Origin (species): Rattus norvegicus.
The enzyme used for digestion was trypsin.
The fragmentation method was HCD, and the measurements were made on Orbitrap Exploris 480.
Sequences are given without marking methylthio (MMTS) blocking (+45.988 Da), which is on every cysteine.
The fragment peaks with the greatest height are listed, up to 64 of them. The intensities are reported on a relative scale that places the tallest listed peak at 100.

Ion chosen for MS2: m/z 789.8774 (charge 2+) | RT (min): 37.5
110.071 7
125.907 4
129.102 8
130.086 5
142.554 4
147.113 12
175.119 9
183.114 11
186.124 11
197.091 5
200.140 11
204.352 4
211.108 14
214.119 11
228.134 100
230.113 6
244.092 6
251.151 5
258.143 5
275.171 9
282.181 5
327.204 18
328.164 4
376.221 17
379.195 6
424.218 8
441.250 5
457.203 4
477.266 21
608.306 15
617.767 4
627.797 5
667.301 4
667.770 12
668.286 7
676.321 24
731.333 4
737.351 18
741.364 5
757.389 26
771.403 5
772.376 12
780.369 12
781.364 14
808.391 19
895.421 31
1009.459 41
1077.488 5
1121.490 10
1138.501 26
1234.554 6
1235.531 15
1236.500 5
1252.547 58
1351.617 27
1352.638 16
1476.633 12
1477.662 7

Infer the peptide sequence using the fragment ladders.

The precursor sits at m/z 789.8774 with charge 2+, so the neutral mass is 1577.740 Da.

For the y series, read from the C-terminus and start from water plus a proton (19.018):
y1 147.113: +128.095 = K
y2 275.171: +128.058 = Q
y3 376.221: +101.050 = T
y4 477.266: +101.045 = T
y5 608.306: +131.040 = M
y6 737.351: +129.045 = E
y7 808.391: +71.040 = A
y8 895.421: +87.030 = S
y9 1009.459: +114.038 = N
y10 1138.501: +129.042 = E
y11 1252.547: +114.046 = N
y12 1351.617: +99.070 = V
Interval from the last y ion to the full peptide (MH+): 227.13 = a mass that would fit A + R, or L/I + N, or Q + V

b series (read from the N-terminus; start 1.007, a proton):
b2 228.134: +227.127 = a mass that would fit A + R, or L/I + N, or Q + V
b3 327.204: +99.070 = V
b4 441.250: +114.046 = N

The steps fix <227.127>VNENSAEMTTQK, where a mass stands for residues that they leave open.

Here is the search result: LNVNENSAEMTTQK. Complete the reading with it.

Gap 227.127 -> LN (227.127)
Total: 1577.736 Da calculated, 1577.740 Da from the precursor.

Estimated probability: 0.99
Marked peaks:
y1-H2O	129.102
y1-NH3	130.086
y1	147.113
internal NV-CO	186.124
a2	200.140
b2-NH3	211.108
internal NV	214.119
b2	228.134
internal TQ	230.113
internal NE	244.092
y2-NH3	258.143
y2	275.171
b3	327.204
internal NVN	328.164
y3	376.221
b4-NH3	424.218
b4	441.250
internal NVNE	457.203
y4	477.266
y5	608.306
y11-H2O 2+	617.767
b6-NH3	667.301
y12 2+	676.321
y6	737.351
prec-NH3 2+	781.364
y7	808.391
y8	895.421
y9	1009.459
y10-NH3	1121.490
y10	1138.501
y11-H2O	1234.554
y11-NH3	1235.531
y11	1252.547
y12	1351.617